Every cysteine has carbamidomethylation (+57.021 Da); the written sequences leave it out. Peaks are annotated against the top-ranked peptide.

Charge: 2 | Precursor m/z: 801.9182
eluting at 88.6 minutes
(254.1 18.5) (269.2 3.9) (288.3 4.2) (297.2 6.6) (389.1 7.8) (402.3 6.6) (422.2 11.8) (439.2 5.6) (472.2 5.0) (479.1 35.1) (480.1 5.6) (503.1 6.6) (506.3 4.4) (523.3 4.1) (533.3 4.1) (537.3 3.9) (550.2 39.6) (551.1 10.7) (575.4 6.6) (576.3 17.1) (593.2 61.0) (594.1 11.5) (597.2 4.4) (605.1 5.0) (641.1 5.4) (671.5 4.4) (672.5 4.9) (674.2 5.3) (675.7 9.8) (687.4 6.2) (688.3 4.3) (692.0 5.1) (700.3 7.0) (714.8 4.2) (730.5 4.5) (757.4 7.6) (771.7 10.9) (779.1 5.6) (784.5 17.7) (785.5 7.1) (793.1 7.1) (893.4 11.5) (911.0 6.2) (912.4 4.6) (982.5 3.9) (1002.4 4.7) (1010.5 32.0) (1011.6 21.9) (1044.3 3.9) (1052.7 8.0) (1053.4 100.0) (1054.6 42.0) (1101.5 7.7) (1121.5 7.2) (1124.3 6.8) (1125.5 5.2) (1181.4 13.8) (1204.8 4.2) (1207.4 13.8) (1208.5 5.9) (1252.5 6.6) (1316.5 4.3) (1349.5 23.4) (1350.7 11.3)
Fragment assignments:
  439.2 y3 +EYK
  593.2 y5 +PG
  1053.4 y9
  1181.4 y11 +GA
  1252.5 y12 +A
  1349.5 y13 +P
  675.7 y13^2
  254.1 b2 +[+26.0157]-IN
  422.2 b4 +PA
  479.1 b5 +G
  550.2 b6 +A
  1010.5 b10
  674.2 y6-H2O
  533.3 b6-NH3
  893.4 b9-H2O
  982.5 a10
  480.1 b5+i
  551.1 b6+i
  594.1 y5+i
  1011.6 b10+i
  1054.6 y9+i
  1350.7 y13+i
Top candidate: [+26.0157]-INPAGAPTYVPGEYK, probability 90%
Monoisotopic mass: 1601.8090 Da; Matched intensity: 64%; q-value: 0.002; Precursor neutral mass: 1601.822 Da; Stretches of unproven order: I1-N2, P7-V10, P11-G12, E13-K15

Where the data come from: Derived from Escherichia coli. Recorded for this sample: material: cells. Proteolytic enzyme: trypsin. Acquisition details: instrument LTQ Orbitrap Elite, fragmentation CID. Low-resolution MS/MS; allow 0.5 m/z on fragment masses.